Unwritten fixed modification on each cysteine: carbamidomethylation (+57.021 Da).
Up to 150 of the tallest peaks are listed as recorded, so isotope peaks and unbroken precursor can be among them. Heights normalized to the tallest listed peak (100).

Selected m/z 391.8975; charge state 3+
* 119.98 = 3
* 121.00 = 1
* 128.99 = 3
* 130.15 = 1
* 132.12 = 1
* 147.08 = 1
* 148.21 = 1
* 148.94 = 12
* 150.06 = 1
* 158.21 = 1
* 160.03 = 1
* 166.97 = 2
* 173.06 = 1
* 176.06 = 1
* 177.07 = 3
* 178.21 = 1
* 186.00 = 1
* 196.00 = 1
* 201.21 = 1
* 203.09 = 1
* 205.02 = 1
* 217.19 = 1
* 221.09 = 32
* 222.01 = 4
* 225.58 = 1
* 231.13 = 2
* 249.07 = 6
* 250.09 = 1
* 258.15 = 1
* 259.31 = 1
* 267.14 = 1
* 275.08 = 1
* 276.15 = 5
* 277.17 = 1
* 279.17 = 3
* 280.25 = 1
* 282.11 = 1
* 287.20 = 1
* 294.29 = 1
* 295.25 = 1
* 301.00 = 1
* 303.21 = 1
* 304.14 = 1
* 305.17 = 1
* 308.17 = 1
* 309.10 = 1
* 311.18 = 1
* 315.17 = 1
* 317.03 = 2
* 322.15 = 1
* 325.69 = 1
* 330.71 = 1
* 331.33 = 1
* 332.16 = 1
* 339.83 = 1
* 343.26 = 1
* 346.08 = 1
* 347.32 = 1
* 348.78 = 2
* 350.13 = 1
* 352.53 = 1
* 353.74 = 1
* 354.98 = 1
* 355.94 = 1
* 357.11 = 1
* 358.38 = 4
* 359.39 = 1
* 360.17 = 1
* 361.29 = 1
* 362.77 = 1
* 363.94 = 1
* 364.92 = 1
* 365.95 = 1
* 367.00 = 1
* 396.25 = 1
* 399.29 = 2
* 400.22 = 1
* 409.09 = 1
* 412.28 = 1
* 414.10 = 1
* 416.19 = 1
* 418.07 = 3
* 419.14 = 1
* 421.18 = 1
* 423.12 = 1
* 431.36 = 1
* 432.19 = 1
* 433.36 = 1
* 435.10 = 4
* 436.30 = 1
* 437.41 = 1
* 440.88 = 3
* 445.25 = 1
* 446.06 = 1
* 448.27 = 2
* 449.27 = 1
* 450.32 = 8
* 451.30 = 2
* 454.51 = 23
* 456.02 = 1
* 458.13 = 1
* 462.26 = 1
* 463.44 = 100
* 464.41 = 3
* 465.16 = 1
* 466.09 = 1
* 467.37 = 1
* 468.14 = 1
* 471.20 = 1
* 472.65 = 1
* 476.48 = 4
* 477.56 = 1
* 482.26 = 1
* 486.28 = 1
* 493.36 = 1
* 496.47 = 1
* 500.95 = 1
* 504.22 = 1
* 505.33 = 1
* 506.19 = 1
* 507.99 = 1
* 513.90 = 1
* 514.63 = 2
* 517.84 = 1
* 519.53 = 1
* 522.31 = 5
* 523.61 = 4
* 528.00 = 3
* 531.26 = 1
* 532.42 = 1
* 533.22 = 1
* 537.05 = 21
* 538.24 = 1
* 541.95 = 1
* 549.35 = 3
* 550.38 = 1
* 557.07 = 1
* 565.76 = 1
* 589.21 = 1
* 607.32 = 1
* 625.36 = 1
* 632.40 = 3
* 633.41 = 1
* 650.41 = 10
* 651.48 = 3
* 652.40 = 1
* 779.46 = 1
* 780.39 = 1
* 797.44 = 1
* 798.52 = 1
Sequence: TFFKTVFRK, firm
Modifications: none | Molecular formula: C58H88N14O12 | Monoisotopic mass: 1172.6706 Da | Explained intensity: 63% | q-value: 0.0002 | Protein: P25 protein (obr1, P30821) | Organism: Schizosaccharomyces pombe
Ion assignments:
immonium F: 119.98
a2: 221.09
b2: 249.07
y8+++: 358.38
y3: 450.32
y3 M+1: 451.30
y7-H2O++: 454.51
y7++: 463.44
y8++: 537.05
y4: 549.35
y4 M+1: 550.38
y5-H2O: 632.40
y5-H2O M+1: 633.41
y5: 650.41
y5 M+1: 651.48

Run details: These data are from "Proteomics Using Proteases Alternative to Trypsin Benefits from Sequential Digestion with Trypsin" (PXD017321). Sample origin: Schizosaccharomyces pombe OY26. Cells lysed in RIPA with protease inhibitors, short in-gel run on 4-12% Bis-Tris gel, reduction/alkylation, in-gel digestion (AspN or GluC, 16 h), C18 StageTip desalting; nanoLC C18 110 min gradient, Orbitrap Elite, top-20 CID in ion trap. Experimental condition: strain: oy26; material: whole cell lysate; extract: in-gel digest with GluC. Digested with Glu-C. These are CID spectra acquired on LTQ Orbitrap Elite. The fragment scans are low resolution (about ±0.5 m/z).